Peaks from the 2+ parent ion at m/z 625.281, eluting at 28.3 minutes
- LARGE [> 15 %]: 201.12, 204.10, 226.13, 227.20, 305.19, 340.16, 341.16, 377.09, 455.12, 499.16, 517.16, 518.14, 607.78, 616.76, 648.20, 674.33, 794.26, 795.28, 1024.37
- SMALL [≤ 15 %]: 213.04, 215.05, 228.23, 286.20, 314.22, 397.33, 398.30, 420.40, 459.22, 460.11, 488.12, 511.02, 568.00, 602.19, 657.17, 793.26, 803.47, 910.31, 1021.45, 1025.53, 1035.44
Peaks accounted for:
- y(2)+, 204.10
- b(2)+, 226.13
- y(3)+, 305.19
- b(3)+, 340.16
- b(4)+, 455.12
- y(5)-H2O+, 499.16
- y(5)+, 517.16
- y(5)+ 13C, 518.14
- b(5)+, 602.19
- y(6)+, 648.20
- y(7)+, 795.28
- y(8)+, 910.31
- y(9)+, 1024.37
- y(9)+ 13C, 1025.53
Candidate sequences: {"PQNDFMPDTGK": 0.99}
Modifications: none | Formula: C53H80N14O19S | Monoisotopic mass: 1248.5445 Da | Explained intensity: 53% | Bond coverage: 7 of 10 | Protein: Pyruvate carboxylase (pyc, Q9KWU4) | Position in protein: 354-364 | Organism: Bacillus subtilis | Specificity: one end was not made by the enzyme

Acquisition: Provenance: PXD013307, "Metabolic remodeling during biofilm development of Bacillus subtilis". The sample was prepared from Bacillus subtilis subsp. subtilis NCIB 3610 = ATCC 6051 = DSM 10. Sample conditions: strain: NCIB 3610; material: pellicle biofilm cells; time: 32 h. The sample was digested using trypsin. Precursors were fragmented using HCD. Low-resolution MS/MS; allow 0.5 m/z on fragment masses.